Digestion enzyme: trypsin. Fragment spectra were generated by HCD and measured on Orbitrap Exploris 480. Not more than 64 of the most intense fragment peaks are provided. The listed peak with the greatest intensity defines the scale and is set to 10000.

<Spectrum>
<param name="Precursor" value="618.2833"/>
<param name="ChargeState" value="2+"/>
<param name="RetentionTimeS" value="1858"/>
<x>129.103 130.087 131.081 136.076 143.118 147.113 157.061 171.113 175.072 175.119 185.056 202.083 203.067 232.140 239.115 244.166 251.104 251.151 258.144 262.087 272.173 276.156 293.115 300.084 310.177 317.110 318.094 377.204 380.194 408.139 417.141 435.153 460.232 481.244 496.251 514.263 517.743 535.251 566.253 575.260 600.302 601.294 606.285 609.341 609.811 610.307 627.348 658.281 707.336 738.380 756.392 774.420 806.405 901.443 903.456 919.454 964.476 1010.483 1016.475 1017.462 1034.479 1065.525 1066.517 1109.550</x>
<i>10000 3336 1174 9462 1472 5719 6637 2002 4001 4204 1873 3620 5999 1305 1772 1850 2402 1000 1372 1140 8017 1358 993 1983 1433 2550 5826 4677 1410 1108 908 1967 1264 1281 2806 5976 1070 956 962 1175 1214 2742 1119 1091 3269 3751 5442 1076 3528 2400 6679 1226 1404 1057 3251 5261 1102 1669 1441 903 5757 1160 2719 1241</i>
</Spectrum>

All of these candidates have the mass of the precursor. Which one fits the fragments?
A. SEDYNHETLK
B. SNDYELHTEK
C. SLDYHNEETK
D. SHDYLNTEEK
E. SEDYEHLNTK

The answer is B, SNDYELHTEK. For the b and y ions, the match counts are 2 for A, 12 for B, 2 for C, 2 for D and 1 for E.

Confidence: 99%
Annotated peaks:
y1-H2O: 129.103
Y immonium: 136.076
y6: 756.392
y4: 514.263
y8: 1034.479
y1: 147.113
y5: 627.348
y7: 919.454
y3: 377.204
b2: 202.083
y1-NH3: 130.087
y4-H2O: 496.251
b3: 317.110
y6-H2O: 738.380
b3-NH3: 300.084
b2-NH3: 185.056
internal HT: 239.115
y8-H2O: 1016.475
internal ELH: 380.194
y2-H2O: 258.144
y2: 276.156
internal ELHT: 481.244
y7^2+: 460.232
internal DYE: 408.139
y5-H2O: 609.341
y8^2+: 517.743
y7-H2O: 901.443
internal LH: 251.151
internal YE: 293.115
y9-NH3^2+: 566.253
y8-NH3: 1017.462